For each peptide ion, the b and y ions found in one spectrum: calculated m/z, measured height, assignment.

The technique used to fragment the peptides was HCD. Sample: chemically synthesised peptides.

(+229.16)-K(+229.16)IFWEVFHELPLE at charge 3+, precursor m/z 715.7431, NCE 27
148.060	30	y1+
261.145	60	y2+
358.197	859	y3+
424.294	30	b3++
471.281	90	y4+
581.855	20	b5++
631.389	60	b6++
704.923	130	b7++
737.383	10	y6+
773.453	170	b8++
837.974	729	b9++
894.516	999	b10++
999.584	10	b12++
1162.703	10	b5+
1261.771	10	b6+
1408.839	20	b7+

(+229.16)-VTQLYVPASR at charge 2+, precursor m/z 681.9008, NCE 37
175.119	619	y1+
262.151	70	y2+
329.239	629	b1+
333.188	30	y3+
430.241	420	y4+
430.286	160	b2+
529.309	140	y5+
558.345	539	b3+
671.429	829	b4+
692.373	310	y6+
805.457	250	y7+
834.492	999	b5+
933.561	669	b6+
1034.563	799	y9+

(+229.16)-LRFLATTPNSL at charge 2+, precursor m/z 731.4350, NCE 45
132.102	764	y1+
219.134	823	y2+
333.177	206	y3+
343.254	999	b1+
415.776	617	b5++
430.230	470	y4+
466.300	617	b6++
499.355	881	b2+
516.824	470	b7++
531.277	29	y5+
565.350	118	b8++
622.372	235	b9++
646.424	323	b3+
759.508	441	b4+
830.545	470	b5+
931.593	353	b6+
1032.640	235	b7+
1243.736	88	b9+

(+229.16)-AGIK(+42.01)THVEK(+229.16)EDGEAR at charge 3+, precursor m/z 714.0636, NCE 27
175.119	130	y1+
246.156	719	y2+
301.207	90	b1+
432.220	819	y4+
440.266	100	b6++
471.313	30	b3+
489.800	90	b7++
517.277	160	y7++
547.247	80	y5+
554.322	30	b8++
581.799	50	y8++
631.333	70	y9++
641.418	80	b4+
699.862	60	y10++
732.951	80	b9++
742.466	40	b5+
750.386	60	y11++
797.472	100	b10++
835.439	70	y12++
854.985	999	b11++
879.525	40	b6+
920.492	120	y14++
948.017	649	b13++
983.536	150	b14++

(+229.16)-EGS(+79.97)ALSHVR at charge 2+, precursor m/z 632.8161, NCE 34
175.119	999	y1+
274.187	200	y2+
359.213	260	b1+
411.246	290	y3+
416.234	150	b2+
496.226	110	b7++
498.278	509	y4+
611.362	150	y5+
682.399	519	y6+
767.354	200	b5+
1090.513	100	b8+

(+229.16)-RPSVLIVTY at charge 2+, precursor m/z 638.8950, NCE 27
182.081	100	y1+
283.129	340	y2+
335.216	20	b4++
382.197	30	y3+
386.271	40	b1+
391.758	100	b5++
448.300	450	b6++
497.834	999	b7++
548.358	909	b8++
669.424	30	b4+
782.509	110	b5+
895.593	320	b6+
994.661	440	b7+
1095.709	60	b8+

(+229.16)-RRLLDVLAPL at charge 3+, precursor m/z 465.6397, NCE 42
132.102	10	y1+
229.155	350	y2+
271.690	20	b2++
328.232	10	b3++
384.774	50	b4++
442.287	999	b5++
491.822	190	b6++
548.364	170	b7++
583.882	40	b8++
883.568	10	b5+